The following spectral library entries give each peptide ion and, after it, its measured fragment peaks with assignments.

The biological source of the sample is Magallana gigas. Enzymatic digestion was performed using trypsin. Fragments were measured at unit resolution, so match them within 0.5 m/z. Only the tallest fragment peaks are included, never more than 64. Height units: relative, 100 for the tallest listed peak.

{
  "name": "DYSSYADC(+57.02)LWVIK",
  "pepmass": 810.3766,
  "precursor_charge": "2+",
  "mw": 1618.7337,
  "ions": {"263.2": 8,"359.4": [11, "y3"],"376.3": 10,"417.3": 8,"435.3": [10, "b4-H2O"],"455.3": 6,"503.3": 6,"512.3": 15,"520.3": 19,"530.3": 78,"531.3": 13,"545.4": [22, "y4"],"546.4": [7, "y4 iso1"],"548.3": 100,"549.3": 18,"598.3": [9, "b5-H2O"],"616.3": [7, "b5"],"662.6": 6,"671.6": [13, "y11++"],"687.4": [10, "b6"],"731.6": 7,"772.4": 6,"774.5": 6,"775.7": 16,"776.6": 8,"777.6": 7,"782.2": 10,"783.7": 10,"784.5": 6,"792.6": 44,"793.6": 21,"794.6": 8,"797.2": 8,"798.4": 8,"799.3": 8,"800.7": 9,"801.7": [31, "prec-H2O++"],"888.5": 14,"889.5": 11,"933.6": [32, "y7"],"934.6": [14, "y7 iso1"],"1004.6": [44, "y8"],"1005.6": [23, "y8 iso1"],"1006.5": 6,"1052.6": 6,"1057.4": [6, "b9-H2O"],"1075.4": [16, "b9"],"1076.5": [7, "b9 iso1"],"1101.6": 8,"1121.5": 6,"1167.6": [13, "y9"],"1168.7": [8, "y9 iso1"],"1254.7": [9, "y10"],"1255.8": [6, "y10 iso1"],"1261.5": [17, "b10"],"1262.5": [9, "b10 iso1"],"1321.7": 12,"1322.7": 7,"1341.7": [7, "y11"],"1342.7": [7, "b11-H2O"],"1360.6": [10, "b11"],"1361.6": [6, "b11 iso1"],"1473.7": [17, "b12"],"1474.6": [16, "b12 iso1"]}
}
Estimated confidence: 99%

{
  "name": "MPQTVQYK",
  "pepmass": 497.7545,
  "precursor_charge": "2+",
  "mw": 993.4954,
  "ions": {"175.2": 2,"181.2": 2,"201.1": [3, "a2"],"229.2": [3, "b2"],"257.2": 2,"284.3": 1,"292.3": 1,"294.3": 1,"301.2": 6,"310.3": [6, "y2"],"311.3": 2,"340.4": 1,"357.3": [5, "b3"],"365.7": 2,"374.9": [19, "y6-H2O++"],"384.0": [7, "y6++"],"411.3": 2,"421.3": 2,"422.4": 1,"423.6": 5,"432.4": [100, "y7++"],"433.3": 4,"438.2": [7, "y3"],"453.4": 6,"458.4": 2,"459.4": 1,"463.0": 2,"473.7": 4,"474.4": 2,"480.1": 12,"480.8": 3,"481.4": 1,"488.6": [26, "prec-H2O++"],"489.3": 24,"537.3": [6, "y4"],"538.3": [2, "y4 iso1"],"539.4": 1,"541.6": 1,"557.2": 2,"563.1": 27,"564.2": 3,"608.5": 2,"609.7": 1,"617.1": 2,"620.4": [3, "y5-H2O"],"623.4": 3,"638.4": [16, "y5"],"639.5": [4, "y5 iso1"],"655.0": 2,"685.4": [2, "b6"],"690.6": 1,"749.5": [3, "y6-NH3"],"750.5": [1, "y6-NH3 iso1"],"766.4": [17, "y6"],"767.5": [8, "y6 iso1"],"782.5": 1,"839.4": 1,"848.5": 1,"863.5": [23, "y7"],"864.5": [11, "y7 iso1"]}
}
Estimated confidence: 99%

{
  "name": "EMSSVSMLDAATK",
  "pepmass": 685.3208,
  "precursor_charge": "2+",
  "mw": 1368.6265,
  "ions": {"245.2": 12,"330.2": [17, "b3-H2O"],"418.3": 12,"419.4": 20,"428.9": 43,"447.3": 14,"470.4": 11,"498.3": 25,"500.3": 18,"505.3": [21, "y5"],"516.2": [25, "b5-H2O"],"517.4": [11, "b5-H2O iso1"],"518.3": 30,"533.3": 18,"557.5": 12,"562.6": 20,"604.4": 33,"605.3": 14,"610.1": 23,"618.6": [45, "y6"],"619.5": 28,"650.4": 14,"658.6": 36,"663.6": 15,"664.5": 15,"665.4": 34,"666.5": 24,"667.5": 42,"668.3": 13,"673.6": 23,"674.5": 12,"675.7": 75,"676.4": [100, "prec-H2O++"],"704.7": 13,"705.4": 40,"706.4": 12,"716.5": 14,"749.4": [21, "y7"],"782.5": 15,"823.5": 20,"824.5": 23,"825.5": 31,"836.4": [89, "y8"],"837.4": [30, "y8 iso1"],"852.4": 71,"853.6": 26,"856.5": 20,"895.5": 12,"908.1": 26,"909.3": 17,"923.4": 63,"924.5": 30,"935.6": [13, "y9"],"952.6": 14,"1022.5": [14, "y10"],"1023.5": 15,"1024.5": 22,"1025.5": 24,"1109.6": [12, "y11"],"1122.6": [12, "b11"],"1123.6": 26,"1124.5": 25,"1195.6": 18,"1239.7": 23}
}
Estimated confidence: 99%

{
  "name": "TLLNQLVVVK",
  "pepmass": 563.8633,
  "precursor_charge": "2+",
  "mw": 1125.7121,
  "ions": {"187.2": [24, "a2"],"215.2": [24, "b2"],"246.3": [7, "y2"],"328.3": [8, "b3"],"345.4": [26, "y3"],"350.3": 3,"442.3": [3, "b4"],"444.4": [16, "y4"],"445.5": [4, "y4 iso1"],"448.5": 4,"457.0": [36, "y8++"],"463.4": 3,"470.4": 17,"492.5": 5,"513.5": [7, "y9++"],"519.5": 4,"530.6": 3,"537.2": 5,"545.4": 3,"546.2": 8,"547.1": 4,"548.2": 4,"549.2": 4,"551.3": 5,"552.2": 5,"554.0": 33,"555.2": 27,"557.2": 11,"638.2": 5,"663.5": 5,"664.4": 3,"665.4": [3, "b6-H2O"],"666.5": [8, "b6-NH3"],"667.6": [3, "b6-NH3 iso1"],"683.5": [7, "b6"],"685.5": [12, "y6"],"686.7": 9,"707.5": 3,"730.6": 4,"737.2": 5,"738.2": 4,"764.6": 4,"765.5": [11, "b7-NH3"],"766.5": [3, "b7-NH3 iso1"],"776.5": 5,"777.5": 3,"782.6": [13, "b7"],"783.6": [3, "b7 iso1"],"799.6": [45, "y7"],"800.6": [17, "y7 iso1"],"836.5": 3,"864.6": [6, "b8-NH3"],"881.6": [8, "b8"],"906.5": 6,"907.5": 4,"912.6": [100, "y8"],"913.6": [34, "y8 iso1"],"939.5": 19,"940.5": 9,"941.5": 3,"962.6": [5, "b9-H2O"],"963.7": [8, "b9-NH3"],"980.6": [13, "b9"],"981.6": [5, "b9 iso1"]}
}
Estimated confidence: 99%